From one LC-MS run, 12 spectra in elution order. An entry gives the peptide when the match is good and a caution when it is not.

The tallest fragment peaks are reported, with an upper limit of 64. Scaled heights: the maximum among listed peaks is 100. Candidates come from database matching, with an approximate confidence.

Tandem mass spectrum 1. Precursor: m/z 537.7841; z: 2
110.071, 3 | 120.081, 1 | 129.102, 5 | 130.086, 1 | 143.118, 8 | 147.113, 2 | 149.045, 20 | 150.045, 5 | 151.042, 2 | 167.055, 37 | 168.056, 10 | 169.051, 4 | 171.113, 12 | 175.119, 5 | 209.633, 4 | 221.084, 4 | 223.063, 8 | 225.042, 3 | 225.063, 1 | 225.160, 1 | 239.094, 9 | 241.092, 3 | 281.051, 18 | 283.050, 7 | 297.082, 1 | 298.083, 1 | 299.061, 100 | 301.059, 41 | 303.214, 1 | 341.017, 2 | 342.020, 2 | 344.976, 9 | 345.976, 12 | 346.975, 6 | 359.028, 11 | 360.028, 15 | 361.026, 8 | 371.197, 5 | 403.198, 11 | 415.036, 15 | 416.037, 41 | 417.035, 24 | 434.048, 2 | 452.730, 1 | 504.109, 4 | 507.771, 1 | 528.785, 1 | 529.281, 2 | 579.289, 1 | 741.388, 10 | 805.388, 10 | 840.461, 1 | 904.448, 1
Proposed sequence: AVVPEM[Oxidation]EKR
Conf.: 0.90
Other possibilities: none
Cleavages seen: 5 of 8
Residues whose order the peaks leave open: A1-V2, P4-E5, M6-E7
Labelled peaks:
143.12,a2
171.11,b2
175.12,y1
303.21,y2
371.20,y6-CH4SO++
403.20,y6++
452.73,y7++
528.79,p-H2O++
579.29,y4
741.39,y6-CH4SO
805.39,y6
840.46,y7-CH4SO
904.45,y7

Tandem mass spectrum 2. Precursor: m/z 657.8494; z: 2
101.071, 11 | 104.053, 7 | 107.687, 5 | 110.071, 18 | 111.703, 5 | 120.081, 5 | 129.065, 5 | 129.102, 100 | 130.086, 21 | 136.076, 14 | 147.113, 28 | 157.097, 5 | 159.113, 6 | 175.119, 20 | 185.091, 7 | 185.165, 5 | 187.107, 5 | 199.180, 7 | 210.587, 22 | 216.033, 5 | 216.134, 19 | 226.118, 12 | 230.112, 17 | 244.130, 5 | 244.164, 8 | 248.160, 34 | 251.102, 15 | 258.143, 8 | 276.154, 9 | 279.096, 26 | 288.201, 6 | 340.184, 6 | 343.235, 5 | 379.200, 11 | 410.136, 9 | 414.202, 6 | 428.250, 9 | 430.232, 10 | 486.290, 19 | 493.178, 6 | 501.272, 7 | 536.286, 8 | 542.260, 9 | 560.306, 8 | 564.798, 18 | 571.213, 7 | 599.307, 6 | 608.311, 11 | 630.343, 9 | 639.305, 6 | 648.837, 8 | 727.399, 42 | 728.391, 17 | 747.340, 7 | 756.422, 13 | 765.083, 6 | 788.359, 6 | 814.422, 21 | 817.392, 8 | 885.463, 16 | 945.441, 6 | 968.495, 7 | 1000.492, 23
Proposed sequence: VSKDASPGSPLEK
Conf.: 0.99
Other possibilities: none
Cleavages seen: 10 of 12
Residues whose order the peaks leave open: G8-S9, P10-L11
Labelled peaks:
129.10,y1-H2O
130.09,y1-NH3
147.11,y1
159.11,a2
187.11,b2
258.14,y2-H2O
276.15,y2
340.18,int(PLE)
430.23,b4
486.29,y4
501.27,b5
564.80,y11++
599.31,y12-H2O++
608.31,y12++
630.34,y6
648.84,p-H2O++
727.40,y7
814.42,y8
885.46,y9
1000.49,y10

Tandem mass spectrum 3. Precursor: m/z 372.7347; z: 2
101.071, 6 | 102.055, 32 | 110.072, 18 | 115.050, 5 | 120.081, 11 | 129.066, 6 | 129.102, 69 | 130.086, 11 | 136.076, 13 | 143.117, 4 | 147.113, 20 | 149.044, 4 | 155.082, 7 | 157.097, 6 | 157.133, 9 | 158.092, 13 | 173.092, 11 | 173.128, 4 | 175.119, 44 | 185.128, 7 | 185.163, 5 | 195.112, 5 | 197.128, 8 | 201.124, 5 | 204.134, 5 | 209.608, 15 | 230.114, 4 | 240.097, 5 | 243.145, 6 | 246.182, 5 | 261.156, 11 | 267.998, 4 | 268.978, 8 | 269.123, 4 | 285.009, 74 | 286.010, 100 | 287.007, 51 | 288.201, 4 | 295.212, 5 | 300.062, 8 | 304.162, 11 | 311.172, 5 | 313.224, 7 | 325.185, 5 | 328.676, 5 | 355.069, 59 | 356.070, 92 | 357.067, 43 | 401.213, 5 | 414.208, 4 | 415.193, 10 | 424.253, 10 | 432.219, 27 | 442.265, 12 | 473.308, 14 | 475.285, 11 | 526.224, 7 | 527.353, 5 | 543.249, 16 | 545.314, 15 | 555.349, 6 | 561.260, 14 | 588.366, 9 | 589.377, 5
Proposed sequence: KLLEGGK
Conf.: 0.45
Other possibilities: none
Labelled peaks:
102.06,E immonium
129.10,y1-H2O
130.09,y1-NH3
147.11,y1
204.13,y2
243.15,y3-H2O
261.16,y3

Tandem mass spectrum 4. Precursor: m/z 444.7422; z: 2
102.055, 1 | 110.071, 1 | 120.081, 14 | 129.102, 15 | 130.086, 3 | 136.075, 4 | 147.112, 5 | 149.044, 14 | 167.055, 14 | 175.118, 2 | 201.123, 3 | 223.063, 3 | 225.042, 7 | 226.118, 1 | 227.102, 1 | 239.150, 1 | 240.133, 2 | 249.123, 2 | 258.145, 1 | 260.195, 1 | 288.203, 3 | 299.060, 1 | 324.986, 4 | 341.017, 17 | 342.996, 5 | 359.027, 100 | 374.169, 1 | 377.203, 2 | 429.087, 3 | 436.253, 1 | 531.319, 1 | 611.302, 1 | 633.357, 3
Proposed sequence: DLEKDIR
Conf.: 0.90
Other possibilities: none
Cleavages seen: 3 of 6
Residues whose order the peaks leave open: D1-E3, K4-D5
Labelled peaks:
102.06,E immonium
175.12,y1
201.12,a2
288.20,y2
531.32,y4

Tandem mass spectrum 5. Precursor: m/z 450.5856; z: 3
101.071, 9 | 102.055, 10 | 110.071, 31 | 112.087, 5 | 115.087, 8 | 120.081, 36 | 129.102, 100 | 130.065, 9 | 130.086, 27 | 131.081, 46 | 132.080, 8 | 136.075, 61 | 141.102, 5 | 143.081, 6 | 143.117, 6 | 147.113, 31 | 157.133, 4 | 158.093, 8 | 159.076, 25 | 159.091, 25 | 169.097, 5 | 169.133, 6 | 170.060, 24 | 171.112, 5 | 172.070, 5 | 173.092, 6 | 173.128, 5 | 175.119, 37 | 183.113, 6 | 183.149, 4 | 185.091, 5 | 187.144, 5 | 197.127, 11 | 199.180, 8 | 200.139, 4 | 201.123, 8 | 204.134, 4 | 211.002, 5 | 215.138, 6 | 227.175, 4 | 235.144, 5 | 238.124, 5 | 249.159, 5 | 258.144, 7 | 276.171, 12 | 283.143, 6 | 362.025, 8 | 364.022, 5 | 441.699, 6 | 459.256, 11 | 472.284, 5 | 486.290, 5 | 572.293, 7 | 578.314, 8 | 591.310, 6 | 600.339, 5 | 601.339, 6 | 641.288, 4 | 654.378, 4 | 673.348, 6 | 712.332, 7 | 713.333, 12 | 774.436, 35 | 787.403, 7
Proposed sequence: SAAAFKPVGSTSVK
Conf.: 0.90
Other possibilities: none
Cleavages seen: 4 of 13
Residues whose order the peaks leave open: S1-A2, A3-K6, P7-V8, G9-V13
Labelled peaks:
120.08,F immonium
129.10,y1-H2O
130.09,y1-NH3
131.08,a2
147.11,y1
159.08,b2
283.14,b4-H2O
578.31,y6
774.44,y8

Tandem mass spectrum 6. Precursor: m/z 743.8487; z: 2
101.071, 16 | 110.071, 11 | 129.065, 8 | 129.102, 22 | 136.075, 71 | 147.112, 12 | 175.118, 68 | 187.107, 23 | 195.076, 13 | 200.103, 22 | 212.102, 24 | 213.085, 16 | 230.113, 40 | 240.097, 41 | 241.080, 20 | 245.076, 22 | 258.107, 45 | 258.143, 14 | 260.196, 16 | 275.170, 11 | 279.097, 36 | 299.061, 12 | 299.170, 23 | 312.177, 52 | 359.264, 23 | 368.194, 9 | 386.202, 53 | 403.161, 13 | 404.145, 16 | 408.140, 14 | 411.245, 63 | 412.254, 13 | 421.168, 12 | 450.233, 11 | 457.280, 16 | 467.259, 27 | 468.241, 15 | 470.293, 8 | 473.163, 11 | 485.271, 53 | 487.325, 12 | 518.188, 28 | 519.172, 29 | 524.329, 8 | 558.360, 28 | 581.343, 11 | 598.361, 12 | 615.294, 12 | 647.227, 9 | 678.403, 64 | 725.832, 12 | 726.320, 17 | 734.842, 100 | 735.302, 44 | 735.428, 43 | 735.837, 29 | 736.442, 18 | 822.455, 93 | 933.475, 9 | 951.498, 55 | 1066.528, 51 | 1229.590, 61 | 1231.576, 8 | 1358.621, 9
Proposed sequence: QEYDEGGPSIVHR
Conf.: 0.99
Other possibilities: none
Cleavages seen: 9 of 12
Residues whose order the peaks leave open: G6-S9
Labelled peaks:
101.07,a1
110.07,H immonium
136.08,Y immonium
175.12,y1
212.10,int(GGP)
230.11,a2
240.10,b2-H2O
241.08,b2-NH3
245.08,int(DE)
258.11,b2
279.10,int(YD)
312.18,y2
403.16,b3-H2O
404.15,b3-NH3
408.14,int(EYD)
411.25,y3
421.17,b3
518.19,b4-H2O
519.17,b4-NH3
524.33,y4
615.29,y11++
647.23,b5-H2O
734.84,p-H2O++
822.46,y8
951.50,y9
1066.53,y10
1229.59,y11
1358.62,y12

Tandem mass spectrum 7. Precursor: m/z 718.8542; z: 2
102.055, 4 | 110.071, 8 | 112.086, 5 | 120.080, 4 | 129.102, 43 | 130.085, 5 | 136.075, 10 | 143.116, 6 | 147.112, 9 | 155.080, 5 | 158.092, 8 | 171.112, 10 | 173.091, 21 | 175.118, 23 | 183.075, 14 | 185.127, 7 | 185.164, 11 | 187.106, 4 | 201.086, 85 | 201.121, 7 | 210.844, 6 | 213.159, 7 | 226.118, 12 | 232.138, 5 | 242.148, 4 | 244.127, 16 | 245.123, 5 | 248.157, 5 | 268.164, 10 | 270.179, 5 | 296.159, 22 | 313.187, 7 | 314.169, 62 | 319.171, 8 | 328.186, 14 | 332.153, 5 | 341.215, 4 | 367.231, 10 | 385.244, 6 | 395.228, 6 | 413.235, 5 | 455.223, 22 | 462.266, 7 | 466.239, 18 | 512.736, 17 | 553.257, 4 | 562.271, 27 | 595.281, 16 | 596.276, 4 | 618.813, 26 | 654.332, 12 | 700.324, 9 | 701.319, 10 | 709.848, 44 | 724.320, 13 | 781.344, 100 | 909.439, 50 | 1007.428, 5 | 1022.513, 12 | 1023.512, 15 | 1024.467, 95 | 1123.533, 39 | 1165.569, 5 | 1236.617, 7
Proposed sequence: EALVDKGEEFSGR
Conf.: 0.99
Other possibilities: none
Cleavages seen: 12 of 12
Residues whose order the peaks leave open: none
Labelled peaks:
102.06,a1
112.09,R-NH3 immonium
120.08,F immonium
158.09,y1-NH3
173.09,a2
175.12,y1
183.08,b2-H2O
185.13,int(AL)
185.16,int(LV-CO)
201.09,b2
213.16,int(LV)
232.14,y2
244.13,int(DK)
296.16,b3-H2O
314.17,b3
319.17,y3
328.19,int(LVD)
385.24,a4
395.23,b4-H2O
413.24,b4
455.22,y8++
466.24,y4
512.74,y9++
562.27,y10++
595.28,y5
618.81,y11++
654.33,y12++
709.85,p-H2O++
724.32,y6
781.34,y7
909.44,y8
1024.47,y9
1123.53,y10
1236.62,y11

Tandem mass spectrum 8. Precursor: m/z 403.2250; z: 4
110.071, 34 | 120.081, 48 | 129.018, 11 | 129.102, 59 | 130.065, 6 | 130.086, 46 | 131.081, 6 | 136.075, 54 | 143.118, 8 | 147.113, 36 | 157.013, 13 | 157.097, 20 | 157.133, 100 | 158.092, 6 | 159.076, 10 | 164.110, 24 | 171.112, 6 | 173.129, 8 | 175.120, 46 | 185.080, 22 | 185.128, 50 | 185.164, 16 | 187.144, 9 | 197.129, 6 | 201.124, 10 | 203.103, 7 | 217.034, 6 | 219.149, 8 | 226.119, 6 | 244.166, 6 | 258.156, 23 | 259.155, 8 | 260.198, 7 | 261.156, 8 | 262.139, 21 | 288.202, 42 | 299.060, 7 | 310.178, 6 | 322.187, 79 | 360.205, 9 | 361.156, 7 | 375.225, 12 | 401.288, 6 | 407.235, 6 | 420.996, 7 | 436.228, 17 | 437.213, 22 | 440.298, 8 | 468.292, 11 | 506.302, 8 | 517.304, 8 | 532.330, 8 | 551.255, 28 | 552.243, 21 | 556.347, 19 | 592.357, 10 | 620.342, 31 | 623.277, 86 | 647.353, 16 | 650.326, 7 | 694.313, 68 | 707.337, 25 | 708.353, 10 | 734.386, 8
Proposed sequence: TTPTDKHIEVLIDK
Conf.: 0.90
Other possibilities: none
Cleavages seen: 4 of 13
Residues whose order the peaks leave open: P3-L11
Labelled peaks:
110.07,H immonium
129.10,y1-H2O
130.09,y1-NH3
147.11,y1
203.10,b2
262.14,y2
375.23,y3
647.35,y11-NH3++
Probable second peptide in the scan: LAADDFR [z=2] - y1 175.12, b2 185.13, y2 322.19, y3 437.21, y4 552.24, y5 623.28, y6 694.31

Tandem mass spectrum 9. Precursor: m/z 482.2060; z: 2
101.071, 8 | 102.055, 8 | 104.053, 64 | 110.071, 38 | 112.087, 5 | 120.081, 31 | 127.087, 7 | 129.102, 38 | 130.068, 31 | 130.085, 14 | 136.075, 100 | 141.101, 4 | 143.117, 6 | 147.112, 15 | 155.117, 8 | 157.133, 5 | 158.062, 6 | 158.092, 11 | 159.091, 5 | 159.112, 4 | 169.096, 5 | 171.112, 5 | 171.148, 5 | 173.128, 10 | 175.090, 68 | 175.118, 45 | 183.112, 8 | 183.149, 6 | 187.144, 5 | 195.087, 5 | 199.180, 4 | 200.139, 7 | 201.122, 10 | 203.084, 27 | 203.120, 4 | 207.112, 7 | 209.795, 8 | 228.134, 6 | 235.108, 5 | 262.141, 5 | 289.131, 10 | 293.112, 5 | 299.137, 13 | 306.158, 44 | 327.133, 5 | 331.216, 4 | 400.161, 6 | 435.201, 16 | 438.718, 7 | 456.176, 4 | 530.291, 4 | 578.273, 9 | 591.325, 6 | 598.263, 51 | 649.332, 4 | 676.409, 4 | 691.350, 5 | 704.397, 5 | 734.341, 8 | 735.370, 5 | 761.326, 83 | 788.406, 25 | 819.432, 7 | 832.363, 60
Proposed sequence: MAYYEMR
Conf.: 0.99
Other possibilities: none
Cleavages seen: 6 of 6
Residues whose order the peaks leave open: none
Labelled peaks:
102.06,E immonium
104.05,M immonium
112.09,R-NH3 immonium
136.08,Y immonium
158.09,y1-NH3
175.09,a2
175.12,y1
203.08,b2
207.11,int(AY-CO)
235.11,int(AY)
289.13,y2-NH3
293.11,int(YE)
299.14,int(YY-CO)
306.16,y2
327.13,int(YY)
435.20,y3
456.18,int(YYE)
598.26,y4
761.33,y5
832.36,y6

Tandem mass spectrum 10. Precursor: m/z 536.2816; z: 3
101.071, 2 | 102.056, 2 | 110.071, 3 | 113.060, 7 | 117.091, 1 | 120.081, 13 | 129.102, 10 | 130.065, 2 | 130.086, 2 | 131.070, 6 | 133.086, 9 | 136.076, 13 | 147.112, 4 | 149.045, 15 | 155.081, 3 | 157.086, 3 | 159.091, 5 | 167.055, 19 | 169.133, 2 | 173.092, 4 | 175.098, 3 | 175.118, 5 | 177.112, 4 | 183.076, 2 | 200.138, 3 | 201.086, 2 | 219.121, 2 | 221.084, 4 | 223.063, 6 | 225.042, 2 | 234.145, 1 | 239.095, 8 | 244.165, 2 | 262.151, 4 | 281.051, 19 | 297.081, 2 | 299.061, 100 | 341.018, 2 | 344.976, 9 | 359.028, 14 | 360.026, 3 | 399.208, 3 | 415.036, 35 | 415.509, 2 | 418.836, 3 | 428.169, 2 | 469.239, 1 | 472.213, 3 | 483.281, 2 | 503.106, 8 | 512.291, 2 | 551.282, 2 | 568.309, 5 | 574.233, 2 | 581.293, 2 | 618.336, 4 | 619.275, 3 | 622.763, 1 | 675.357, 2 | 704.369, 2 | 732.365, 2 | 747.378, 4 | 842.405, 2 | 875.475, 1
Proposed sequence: AREDFIKEAMQIR
Conf.: 0.90
Other possibilities: none
Cleavages seen: 6 of 12
Residues whose order the peaks leave open: A1-D4, A9-I12
Labelled peaks:
101.07,Q immonium
102.06,E immonium
120.08,F immonium
175.12,y1
472.21,b4
618.34,y5
619.28,b5
704.37,a6
732.37,b6
747.38,y6
875.48,y7

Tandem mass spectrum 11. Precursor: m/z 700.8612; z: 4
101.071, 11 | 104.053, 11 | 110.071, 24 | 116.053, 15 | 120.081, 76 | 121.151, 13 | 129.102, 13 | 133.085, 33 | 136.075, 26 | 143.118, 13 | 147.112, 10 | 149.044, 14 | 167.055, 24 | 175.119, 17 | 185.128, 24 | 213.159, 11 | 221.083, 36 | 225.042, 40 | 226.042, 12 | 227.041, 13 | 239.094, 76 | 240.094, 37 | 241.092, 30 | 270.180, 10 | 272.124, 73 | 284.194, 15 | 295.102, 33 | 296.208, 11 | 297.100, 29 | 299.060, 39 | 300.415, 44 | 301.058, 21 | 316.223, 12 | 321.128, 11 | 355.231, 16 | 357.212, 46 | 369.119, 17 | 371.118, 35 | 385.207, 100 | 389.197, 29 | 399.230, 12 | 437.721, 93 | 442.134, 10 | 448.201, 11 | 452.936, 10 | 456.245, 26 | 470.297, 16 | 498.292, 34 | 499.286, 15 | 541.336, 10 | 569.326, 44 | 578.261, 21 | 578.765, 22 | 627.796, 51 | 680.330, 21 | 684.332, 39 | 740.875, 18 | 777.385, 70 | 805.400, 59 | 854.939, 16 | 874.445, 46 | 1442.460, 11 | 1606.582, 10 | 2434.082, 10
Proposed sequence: YFHLNDDLHVLIEVFAPPAEAYAR
Conf.: 0.90
Other possibilities: none
Cleavages seen: 11 of 23
Residues whose order the peaks leave open: Y1-H3, L4-H9, F15-A16, A19-A23
Labelled peaks:
110.07,H immonium
120.08,F immonium
136.08,Y immonium
175.12,y1
272.12,int(AEA)
389.20,y7++
437.72,y8++
448.20,b3
578.26,b9++
578.77,b9++ M+1
627.80,b10++
680.33,y6
684.33,b11++
740.88,b12++
777.39,y7
805.40,b13++
854.94,b14++
874.45,y8

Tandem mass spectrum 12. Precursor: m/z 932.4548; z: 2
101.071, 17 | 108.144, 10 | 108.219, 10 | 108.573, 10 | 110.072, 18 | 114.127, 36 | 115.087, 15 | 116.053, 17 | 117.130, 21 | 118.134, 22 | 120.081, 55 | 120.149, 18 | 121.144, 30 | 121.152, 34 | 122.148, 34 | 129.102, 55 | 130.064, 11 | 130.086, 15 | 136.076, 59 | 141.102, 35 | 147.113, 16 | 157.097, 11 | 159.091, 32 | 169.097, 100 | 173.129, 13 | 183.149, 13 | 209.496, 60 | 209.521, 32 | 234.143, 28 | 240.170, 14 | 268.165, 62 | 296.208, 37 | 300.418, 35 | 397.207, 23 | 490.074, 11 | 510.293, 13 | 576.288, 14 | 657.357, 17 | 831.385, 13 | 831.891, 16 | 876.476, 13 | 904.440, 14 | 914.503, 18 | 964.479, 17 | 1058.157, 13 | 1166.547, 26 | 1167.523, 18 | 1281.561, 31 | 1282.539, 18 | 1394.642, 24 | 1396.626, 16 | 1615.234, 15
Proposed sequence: unassigned

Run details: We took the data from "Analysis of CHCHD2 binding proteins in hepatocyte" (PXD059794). The sample was taken from Mus musculus. Recorded for this sample: material: primary hepatocytes; genotype: overexpression of human CHCHD2 (adenovirus); extract: co-immunoprecipitation eluate. Proteolysis: trypsin. The instrument in this experiment was Q Exactive HF.